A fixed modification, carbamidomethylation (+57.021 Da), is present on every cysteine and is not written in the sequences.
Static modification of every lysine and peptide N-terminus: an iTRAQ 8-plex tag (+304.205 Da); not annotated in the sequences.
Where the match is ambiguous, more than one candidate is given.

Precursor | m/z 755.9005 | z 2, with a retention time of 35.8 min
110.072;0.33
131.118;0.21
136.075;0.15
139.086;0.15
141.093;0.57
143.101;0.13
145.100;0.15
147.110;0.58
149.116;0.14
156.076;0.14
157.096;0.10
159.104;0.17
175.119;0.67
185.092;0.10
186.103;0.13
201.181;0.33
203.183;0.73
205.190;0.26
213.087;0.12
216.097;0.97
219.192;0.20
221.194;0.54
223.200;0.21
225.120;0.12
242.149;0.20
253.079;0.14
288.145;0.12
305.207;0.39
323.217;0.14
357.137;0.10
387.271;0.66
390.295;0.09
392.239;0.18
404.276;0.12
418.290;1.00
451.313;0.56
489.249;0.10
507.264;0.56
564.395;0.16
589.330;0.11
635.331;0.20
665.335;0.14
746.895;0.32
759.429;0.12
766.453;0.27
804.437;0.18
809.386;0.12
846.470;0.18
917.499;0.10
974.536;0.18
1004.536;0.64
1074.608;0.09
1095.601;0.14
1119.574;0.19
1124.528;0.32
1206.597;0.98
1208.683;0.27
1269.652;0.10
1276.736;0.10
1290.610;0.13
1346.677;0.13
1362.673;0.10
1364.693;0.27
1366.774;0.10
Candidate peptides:
#1 SDSASGISDVLR [secure, 99%]
PTMs: only the fixed ones | Chemical formula: C55[13C]7H107N18[15N]O24 | Precursor mass error: -5.1 ppm | Matched intensity: 31% | Backbone bonds with an ion: 9 of 11 | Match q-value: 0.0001 | Termini: one end was not made by the enzyme | Order taken from the database: S8-D9, V10-L11
Labelled peaks: 175.119 (y1), 216.097 (internal-ASG), 387.271 (y3), 392.239 (b1), 489.249 (b2-18), 507.264 (b2), 589.330 (y5), 665.335 (b4), 746.895 (parent-18^2+), 759.429 (y7), 809.386 (b6), 846.470 (y8), 917.499 (y9), 1004.536 (y10), 1119.574 (y11), 1124.528 (b9)

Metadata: Sampled organism(s): Penaeus vannamei. The sample: material: hepatopancreas; treatment: white spot syndrome virus infection; time: 12 h post infection. The proteins were cleaved with trypsin. The peptides were measured on Q Exactive HF.